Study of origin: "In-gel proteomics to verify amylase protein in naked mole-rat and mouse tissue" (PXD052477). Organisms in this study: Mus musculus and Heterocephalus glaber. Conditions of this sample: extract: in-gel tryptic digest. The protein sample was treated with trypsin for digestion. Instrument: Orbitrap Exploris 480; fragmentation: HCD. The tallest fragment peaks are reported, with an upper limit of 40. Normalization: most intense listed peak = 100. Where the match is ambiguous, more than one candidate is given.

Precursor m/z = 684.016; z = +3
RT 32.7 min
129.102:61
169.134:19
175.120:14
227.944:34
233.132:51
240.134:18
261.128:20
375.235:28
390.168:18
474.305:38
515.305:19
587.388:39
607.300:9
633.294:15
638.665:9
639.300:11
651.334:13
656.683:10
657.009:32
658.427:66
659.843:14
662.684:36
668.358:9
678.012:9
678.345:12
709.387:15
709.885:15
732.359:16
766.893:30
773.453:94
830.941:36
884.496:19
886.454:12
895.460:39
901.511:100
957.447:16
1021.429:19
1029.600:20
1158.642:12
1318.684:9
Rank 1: M[+15.9949]LEKDVC[+57.0215]EKQDALVSLR
Confidence: 99%
Modifications: oxidation on M1 and carbamidomethylation on C7 | Chemical formula: C85H148N24O30S2 | Intensity explained: 80% | Cleavages seen: 14 of 16 | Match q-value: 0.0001
Fragment ions: y8 (901.511), y7 (773.453), y6 (658.427), a2 (233.132), y5 (587.388), y15^2 (895.460), y4 (474.305), precursor-CH4SO^3 (662.684), y14^2 (830.941), y13^2 (766.893), y3 (375.235), y9 (1029.600), b2 (261.128), y8-NH3 (884.496), y9^2 (515.305), b8 (1021.429), b3 (390.168), b6 (732.359), b5 (633.294), y12^2 M+1 (709.885), y12^2 (709.387), y11^2 (659.843), y1 (175.120), y11-NH3^2 (651.334), y10 (1158.642), precursor-NH3^3 (678.345), y15-H2O^2 (886.454), b10^2 (639.300), precursor-H2O^3 (678.012), y11 (1318.684), b6-CH4SO (668.358)